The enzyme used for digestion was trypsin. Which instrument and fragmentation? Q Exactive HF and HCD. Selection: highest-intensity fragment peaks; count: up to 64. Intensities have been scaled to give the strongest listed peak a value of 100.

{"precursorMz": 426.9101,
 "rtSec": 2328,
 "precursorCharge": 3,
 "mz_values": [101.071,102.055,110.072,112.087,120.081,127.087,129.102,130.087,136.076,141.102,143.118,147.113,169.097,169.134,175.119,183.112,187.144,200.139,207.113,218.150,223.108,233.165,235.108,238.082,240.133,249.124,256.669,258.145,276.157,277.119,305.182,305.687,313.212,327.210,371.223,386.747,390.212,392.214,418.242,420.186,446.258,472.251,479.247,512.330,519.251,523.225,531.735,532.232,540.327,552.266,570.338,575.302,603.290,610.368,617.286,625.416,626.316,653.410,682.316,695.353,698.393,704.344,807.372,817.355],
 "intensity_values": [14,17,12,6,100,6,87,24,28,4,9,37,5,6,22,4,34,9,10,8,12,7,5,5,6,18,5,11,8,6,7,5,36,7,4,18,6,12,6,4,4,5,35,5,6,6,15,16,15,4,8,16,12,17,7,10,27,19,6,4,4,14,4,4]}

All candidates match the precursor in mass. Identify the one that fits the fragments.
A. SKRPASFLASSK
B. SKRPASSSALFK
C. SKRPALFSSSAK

C
Matches (b and y ions) = 3 for A, 2 for B and 9 for C.

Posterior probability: 0.99
Peaks accounted for: y1 147.11 | y2 218.15 | y3 305.18 | y4 392.21 | y5 479.25 | y6 626.32 | b5 540.33 | b6 653.41 | b6 2+ 327.21 | y1-H2O 129.10 | y1-NH3 130.09 | y2-H2O 200.14 | a5 512.33 | a6 625.42 | imm(R-NH3) 112.09 | imm(F) 120.08